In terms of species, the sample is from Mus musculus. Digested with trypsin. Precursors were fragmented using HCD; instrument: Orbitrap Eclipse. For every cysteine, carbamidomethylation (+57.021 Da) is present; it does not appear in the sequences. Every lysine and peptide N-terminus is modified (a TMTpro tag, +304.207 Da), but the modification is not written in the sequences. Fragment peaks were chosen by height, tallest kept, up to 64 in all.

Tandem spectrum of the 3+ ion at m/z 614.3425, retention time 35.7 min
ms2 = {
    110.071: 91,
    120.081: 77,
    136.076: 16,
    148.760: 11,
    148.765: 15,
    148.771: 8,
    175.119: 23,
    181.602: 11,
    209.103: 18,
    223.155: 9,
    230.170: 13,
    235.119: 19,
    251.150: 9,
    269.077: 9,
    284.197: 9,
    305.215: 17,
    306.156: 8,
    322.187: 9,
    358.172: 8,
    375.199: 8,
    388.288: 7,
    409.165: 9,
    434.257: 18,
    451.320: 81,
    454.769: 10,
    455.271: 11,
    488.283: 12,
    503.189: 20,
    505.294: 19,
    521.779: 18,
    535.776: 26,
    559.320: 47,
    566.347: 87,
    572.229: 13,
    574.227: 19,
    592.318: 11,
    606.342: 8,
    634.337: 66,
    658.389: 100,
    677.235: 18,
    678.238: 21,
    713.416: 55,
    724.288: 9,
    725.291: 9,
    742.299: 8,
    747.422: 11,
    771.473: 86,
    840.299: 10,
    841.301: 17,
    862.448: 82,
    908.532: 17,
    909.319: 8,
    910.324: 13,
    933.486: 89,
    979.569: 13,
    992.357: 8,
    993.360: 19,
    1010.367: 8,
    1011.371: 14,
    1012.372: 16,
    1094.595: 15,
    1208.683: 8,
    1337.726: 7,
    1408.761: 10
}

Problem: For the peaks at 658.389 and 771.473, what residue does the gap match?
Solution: Taking the difference yields 113.084, in agreement with leucine or isoleucine (L/I), residue mass 113.084.

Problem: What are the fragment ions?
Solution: 175.119 = y(1) +R; 375.199 = y(3) +AE; 488.283 = y(4) +L; 559.320 = y(5) +A; 658.389 = y(6) +V; 771.473 = y(7) +L; 908.532 = y(8) +H; 454.769 = y(8)++; 979.569 = y(9) +A; 1094.595 = y(10) +D; 434.257 = b(1) +E; 505.294 = b(2) +A; 634.337 = b(3) +E; 747.422 = b(4) +I; 862.448 = b(5) +D; 933.486 = b(6) +A; 535.776 = b(7)++ +H; 592.318 = b(8)++ +L; 358.172 = y(3)-NH3; 606.342 = a(3); 209.103 = internal-AH; 223.155 = internal-HL-CO; 251.150 = internal-HL; 284.197 = internal-LVA; 322.187 = internal-AHL; 110.071 = imm H; 305.215 = intact tag; 455.271 = y(8)++ M+1

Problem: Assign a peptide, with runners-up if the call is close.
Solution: EAEIDAHLVALAER, 99%

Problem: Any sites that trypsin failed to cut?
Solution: Zero.

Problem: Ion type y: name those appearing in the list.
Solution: y1, y3, y4, y5, y6, y7, y8, y9 and y10.